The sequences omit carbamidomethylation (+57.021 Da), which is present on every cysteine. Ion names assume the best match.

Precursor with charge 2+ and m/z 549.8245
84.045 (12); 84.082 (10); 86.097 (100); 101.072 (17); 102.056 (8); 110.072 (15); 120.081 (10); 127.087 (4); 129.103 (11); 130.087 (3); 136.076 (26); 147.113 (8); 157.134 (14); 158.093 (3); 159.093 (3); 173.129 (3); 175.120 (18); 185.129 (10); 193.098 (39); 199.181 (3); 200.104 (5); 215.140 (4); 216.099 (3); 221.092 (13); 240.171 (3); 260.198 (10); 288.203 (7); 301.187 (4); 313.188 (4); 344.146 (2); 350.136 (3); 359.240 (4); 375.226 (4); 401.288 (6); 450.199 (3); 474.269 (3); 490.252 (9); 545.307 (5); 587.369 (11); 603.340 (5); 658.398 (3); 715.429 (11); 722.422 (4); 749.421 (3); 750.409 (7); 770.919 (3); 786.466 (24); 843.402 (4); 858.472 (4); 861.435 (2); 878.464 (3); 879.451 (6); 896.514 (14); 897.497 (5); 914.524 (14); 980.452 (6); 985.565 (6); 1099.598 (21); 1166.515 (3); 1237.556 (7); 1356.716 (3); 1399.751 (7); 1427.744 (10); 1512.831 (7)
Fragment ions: y1 (175.120), y2 (288.203), y3 (401.288), y4 (587.369), y5 (715.429), y6 (786.466), y7 (914.524), y8 (985.565), b2 (185.129), b3 (313.188), y1-17 (158.093), y7-17 (897.497), a2 (157.134), immonium Q-17 (84.045), immonium L/I (86.097), immonium Q (101.072), immonium W (159.093)
Ranking:
1) LAQAQWILR: very high
Mods: none | Precursor error: -0.1 ppm | Explained intensity: 44% | Order not shown by the fragments: none

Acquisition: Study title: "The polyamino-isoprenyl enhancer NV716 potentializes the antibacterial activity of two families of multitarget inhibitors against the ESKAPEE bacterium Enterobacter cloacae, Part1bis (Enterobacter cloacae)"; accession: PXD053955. Source organism: Enterobacter cloacae. The study tests whether the membrane-permeabilizing enhancer NV716 lets oxadiazolone (OX) and cyclipostin/cyclophostin (CyC) inhibitors act on Enterobacter cloacae. It identifies their protein targets by click-chemistry activity-based protein profiling. Cultures were treated with alkyne probes iBPyneOX or CyC32yne plus NV716, or DMSO plus NV716 as the control. Biotin-clicked proteins were enriched on streptavidin and compared by label-free quantification. Sample conditions: strain: ATCC 23355; material: cell lysate; extract: streptavidin enrichment of click-labelled proteins. Digestion enzyme: trypsin. Source instrument: Q Exactive Plus. Multiply charged fragments may be listed at their singly charged m/z, since the data were charge-deconvoluted.